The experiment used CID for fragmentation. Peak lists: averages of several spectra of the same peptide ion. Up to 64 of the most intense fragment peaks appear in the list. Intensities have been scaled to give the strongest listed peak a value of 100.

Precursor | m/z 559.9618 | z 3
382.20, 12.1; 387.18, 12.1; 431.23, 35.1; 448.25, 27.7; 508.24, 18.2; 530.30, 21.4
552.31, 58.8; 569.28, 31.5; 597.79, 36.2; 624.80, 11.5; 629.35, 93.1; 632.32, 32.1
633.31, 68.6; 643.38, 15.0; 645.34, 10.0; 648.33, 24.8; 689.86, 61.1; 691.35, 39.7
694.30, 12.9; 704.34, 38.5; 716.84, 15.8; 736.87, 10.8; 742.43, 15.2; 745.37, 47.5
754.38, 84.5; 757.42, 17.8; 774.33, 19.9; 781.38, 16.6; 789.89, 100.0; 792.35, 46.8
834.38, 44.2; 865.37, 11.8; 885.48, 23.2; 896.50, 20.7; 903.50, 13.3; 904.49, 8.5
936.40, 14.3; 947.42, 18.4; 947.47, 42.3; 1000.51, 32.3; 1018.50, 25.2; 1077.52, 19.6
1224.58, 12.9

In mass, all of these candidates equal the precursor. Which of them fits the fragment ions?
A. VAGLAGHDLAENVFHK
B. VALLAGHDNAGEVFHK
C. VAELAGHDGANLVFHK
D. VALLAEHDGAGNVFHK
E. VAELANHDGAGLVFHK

Candidate C: VAELAGHDGANLVFHK. Matched b and y ions by option: 4 for A, 4 for B, 12 for C, 4 for D and 8 for E.

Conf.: 99%
Peak assignments: 431.23: y3 +FHK | 530.30: y4 +V | 643.38: y5 +L | 757.42: y6 +N | 885.48: y8 +GA | 1000.51: y9 +D | 569.28: y10²⁺ +H | 597.79: y11²⁺ +G | 633.31: y12²⁺ +A | 689.86: y13²⁺ +L | 754.38: y14²⁺ +E | 789.89: y15²⁺ +A | 624.80: y12-NH3²⁺ | 745.37: y14-H2O²⁺ | 781.38: y15-NH3²⁺